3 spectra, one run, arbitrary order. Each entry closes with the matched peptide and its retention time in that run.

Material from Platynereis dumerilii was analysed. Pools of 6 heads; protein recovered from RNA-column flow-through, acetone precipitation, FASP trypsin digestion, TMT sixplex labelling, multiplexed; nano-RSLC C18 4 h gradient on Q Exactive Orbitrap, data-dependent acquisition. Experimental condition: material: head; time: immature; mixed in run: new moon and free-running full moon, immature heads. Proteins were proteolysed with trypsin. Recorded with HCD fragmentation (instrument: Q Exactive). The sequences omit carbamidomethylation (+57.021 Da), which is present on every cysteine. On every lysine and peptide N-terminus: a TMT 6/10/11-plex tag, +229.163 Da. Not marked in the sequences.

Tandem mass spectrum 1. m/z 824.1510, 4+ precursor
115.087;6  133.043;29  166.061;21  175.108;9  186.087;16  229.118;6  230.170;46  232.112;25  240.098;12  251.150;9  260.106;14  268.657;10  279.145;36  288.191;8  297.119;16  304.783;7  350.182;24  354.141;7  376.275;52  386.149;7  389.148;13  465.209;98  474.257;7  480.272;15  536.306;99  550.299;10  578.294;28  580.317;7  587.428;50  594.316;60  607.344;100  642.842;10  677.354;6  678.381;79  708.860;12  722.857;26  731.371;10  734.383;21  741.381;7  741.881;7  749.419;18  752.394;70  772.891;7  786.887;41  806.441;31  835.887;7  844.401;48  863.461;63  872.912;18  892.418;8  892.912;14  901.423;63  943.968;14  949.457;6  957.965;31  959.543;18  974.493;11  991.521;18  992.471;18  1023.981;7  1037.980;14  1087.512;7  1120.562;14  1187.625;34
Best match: KPCDNNPCQN[Deamidated]GGICVEQGGAAACK - 99%
Peak labels: 376.275 y1; 536.306 y2; 268.657 y2++; 607.344 y3; 678.381 y4; 749.419 y5; 806.441 y6; 863.461 y7; 991.521 y8; 1120.562 y9; 587.428 b1; 959.543 b4; 480.272 b4++; 1187.625 b6; 594.316 b6++; 642.842 b7++; 722.857 b8++; 786.887 b9++; 844.401 b10++; 872.912 b11++; 901.423 b12++; 957.965 b13++; 1037.980 b14++; 1087.512 b15++; 974.493 y8-NH3; 835.887 b10-NH3++; 892.418 b12-H2O++; 892.912 b12-NH3++; 949.457 b13-NH3++; 186.087 internal QG; 229.118 internal VE; 232.112 internal CV-CO; 260.106 internal CV; 386.149 internal PCQ; 389.148 internal CVE; 133.043 immonium C(cam); 230.170 cleaved tag
Recorded at 123.9 min

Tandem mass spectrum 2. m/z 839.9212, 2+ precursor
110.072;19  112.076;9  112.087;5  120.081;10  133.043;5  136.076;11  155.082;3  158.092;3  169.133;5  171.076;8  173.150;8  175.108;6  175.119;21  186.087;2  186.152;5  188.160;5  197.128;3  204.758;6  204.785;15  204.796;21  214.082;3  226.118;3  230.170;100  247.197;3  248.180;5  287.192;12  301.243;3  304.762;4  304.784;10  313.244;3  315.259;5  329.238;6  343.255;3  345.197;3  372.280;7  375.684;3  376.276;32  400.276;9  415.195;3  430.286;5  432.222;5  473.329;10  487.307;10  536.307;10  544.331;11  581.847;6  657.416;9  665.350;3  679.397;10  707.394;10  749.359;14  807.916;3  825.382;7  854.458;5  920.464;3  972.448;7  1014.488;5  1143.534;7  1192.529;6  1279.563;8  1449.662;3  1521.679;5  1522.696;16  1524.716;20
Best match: GLSGYFCECK - 99%
Peak labels: 376.276 y1; 536.307 y2; 665.350 y3; 825.382 y4; 972.448 y5; 1192.529 y7; 1279.563 y8; 287.192 b1; 400.276 b2; 487.307 b3; 544.331 b4; 707.394 b5; 854.458 b6; 1014.488 b7; 1143.534 b8; 372.280 a2; 679.397 a5; 120.081 immonium F; 133.043 immonium C(cam); 136.076 immonium Y; 230.170 cleaved tag
Recorded at 164.2 min

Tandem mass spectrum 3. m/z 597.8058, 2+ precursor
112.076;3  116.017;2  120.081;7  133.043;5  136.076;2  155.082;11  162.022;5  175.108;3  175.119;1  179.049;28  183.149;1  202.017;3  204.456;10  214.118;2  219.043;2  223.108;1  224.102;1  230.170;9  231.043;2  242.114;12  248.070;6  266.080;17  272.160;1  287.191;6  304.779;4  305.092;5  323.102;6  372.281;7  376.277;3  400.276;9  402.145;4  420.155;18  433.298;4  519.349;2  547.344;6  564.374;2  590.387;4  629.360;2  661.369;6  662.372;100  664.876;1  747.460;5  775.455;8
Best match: GIFDIPGSC - 99%
Peak labels: 179.049 y1; 266.080 y2; 323.102 y3; 420.155 y4; 287.191 b1; 400.276 b2; 547.344 b3; 662.372 b4; 775.455 b5; 248.070 y2-H2O; 305.092 y3-H2O; 402.145 y4-H2O; 372.281 a2; 519.349 a3; 747.460 a5; 155.082 internal PG; 224.102 internal PGS-H2O; 242.114 internal PGS; 120.081 immonium F; 133.043 immonium C(cam); 230.170 cleaved tag
Recorded at 224.4 min